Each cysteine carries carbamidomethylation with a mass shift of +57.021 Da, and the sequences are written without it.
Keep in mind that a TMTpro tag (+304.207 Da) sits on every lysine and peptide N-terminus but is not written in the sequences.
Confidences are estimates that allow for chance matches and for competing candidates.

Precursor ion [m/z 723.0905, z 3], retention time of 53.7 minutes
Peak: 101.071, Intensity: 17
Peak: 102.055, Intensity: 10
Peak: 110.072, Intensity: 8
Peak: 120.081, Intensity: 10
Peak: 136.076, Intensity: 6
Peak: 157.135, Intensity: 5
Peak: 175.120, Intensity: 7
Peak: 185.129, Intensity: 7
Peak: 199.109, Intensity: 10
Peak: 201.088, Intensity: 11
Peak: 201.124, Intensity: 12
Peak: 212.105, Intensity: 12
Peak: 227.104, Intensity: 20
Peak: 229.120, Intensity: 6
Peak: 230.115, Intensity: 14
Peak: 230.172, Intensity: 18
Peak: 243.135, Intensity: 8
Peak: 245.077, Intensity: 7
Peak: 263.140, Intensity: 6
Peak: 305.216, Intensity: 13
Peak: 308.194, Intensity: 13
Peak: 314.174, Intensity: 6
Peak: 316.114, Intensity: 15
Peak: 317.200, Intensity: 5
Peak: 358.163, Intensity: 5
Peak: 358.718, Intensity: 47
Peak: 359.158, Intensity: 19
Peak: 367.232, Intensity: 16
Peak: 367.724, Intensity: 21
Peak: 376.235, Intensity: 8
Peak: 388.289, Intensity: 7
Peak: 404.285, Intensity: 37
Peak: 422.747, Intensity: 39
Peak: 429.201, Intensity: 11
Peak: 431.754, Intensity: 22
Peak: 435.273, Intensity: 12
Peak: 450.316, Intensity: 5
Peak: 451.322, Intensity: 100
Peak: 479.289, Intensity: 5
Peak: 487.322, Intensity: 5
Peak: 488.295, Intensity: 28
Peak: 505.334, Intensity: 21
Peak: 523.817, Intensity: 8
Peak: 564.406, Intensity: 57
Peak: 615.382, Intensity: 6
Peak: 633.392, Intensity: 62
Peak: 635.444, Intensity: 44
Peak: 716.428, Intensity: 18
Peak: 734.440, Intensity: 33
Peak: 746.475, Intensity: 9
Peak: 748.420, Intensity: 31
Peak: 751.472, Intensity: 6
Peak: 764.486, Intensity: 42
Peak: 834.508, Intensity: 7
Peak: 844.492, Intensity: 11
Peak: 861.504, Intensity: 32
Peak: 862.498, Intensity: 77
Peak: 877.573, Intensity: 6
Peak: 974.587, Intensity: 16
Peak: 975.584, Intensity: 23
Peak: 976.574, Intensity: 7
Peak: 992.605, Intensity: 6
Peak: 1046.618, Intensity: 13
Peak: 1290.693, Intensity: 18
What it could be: {"VTQTQLAEDIEALK": "very strong"}
Monoisotopic mass: 2166.2393 Da
Precursor error: +4.8 ppm
Matched intensity: 65%
Bonds covered: 13 of 13
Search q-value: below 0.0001
Source protein: Transmembrane and coiled-coil domain protein 3 (Tmcc3, Q8R310)
Location: 299-312
Taxon: Mus musculus
Precursor neutral mass: 2166.250 Da
Fragment matches: y1 451.322, b5 862.498, b3 633.392, y2 564.406, y3 635.444, y4 764.486, b1 404.285, b4 734.440, b6 975.584, b2 505.334, b9 1290.693, b4-H2O 716.428, imm Q 101.071, y6-H2O 974.587, internal AED 316.114, internal TQ 230.115, whole tag 305.216, b7 1046.618, internal DI-CO 201.124, internal TQ-H2O 212.105, internal AE 201.088, internal LAED 429.201, b5-H2O 844.492, imm E 102.055, y4-H2O 746.475, internal IE 243.135, a5 834.508, internal LA 185.129, internal ED 245.077, y6 992.605, internal LAE 314.174, internal DI 229.120, y5 877.573, b3-H2O 615.382, internal LA-CO 157.135, internal EDI 358.163, b2-H2O 487.322

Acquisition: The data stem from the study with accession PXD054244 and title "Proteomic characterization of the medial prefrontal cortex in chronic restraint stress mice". The sample derives from Mus musculus. Digestion: trypsin. Which instrument? Orbitrap Fusion Lumos.